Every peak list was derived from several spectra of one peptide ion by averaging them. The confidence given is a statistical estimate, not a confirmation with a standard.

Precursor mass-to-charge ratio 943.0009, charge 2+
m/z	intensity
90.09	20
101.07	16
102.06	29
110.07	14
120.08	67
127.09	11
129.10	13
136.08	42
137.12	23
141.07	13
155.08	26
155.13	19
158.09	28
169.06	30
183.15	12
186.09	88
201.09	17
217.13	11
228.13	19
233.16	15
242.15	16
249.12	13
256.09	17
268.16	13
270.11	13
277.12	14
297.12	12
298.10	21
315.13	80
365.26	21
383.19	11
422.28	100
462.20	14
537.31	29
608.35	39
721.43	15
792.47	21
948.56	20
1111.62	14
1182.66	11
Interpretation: NAEFLQAYGVAIADGPLK[Label:13C(6)15N(2)]
Probability: 0.99
Mods: a heavy SILAC label on K18 | Formula: C80[13C]6H133N19[15N]2O26 | Monoisotopic mass: 1883.9873 Da | Bonds covered: 13 of 17 | From protein: Thiol peroxidase (tpx, P0A862) | Location: 111-128 | Species: Escherichia coli
Marked peaks:
422.28: y4
186.09: b2
315.13: b3
120.08: immonium F
136.08: immonium Y
608.35: y6
169.06: b2-17
102.06: immonium E
537.31: y5
158.09: a2
155.08: int GP
137.12: y1-18
298.10: b3-17
365.26: y3
792.47: y8
948.56: y10
155.13: y1
228.13: int GVA
201.09: int AE
101.07: immonium Q
242.15: int LQ
721.43: y7
462.20: b4
277.12: int EF
1111.62: y11
268.16: int GPL
249.12: int EF-28
270.11: int DGP
297.12: b3-18
1182.66: y12
383.19: int DGPL
127.09: int GP-28

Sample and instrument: The sample was obtained from Escherichia coli. Fragmentation: HCD.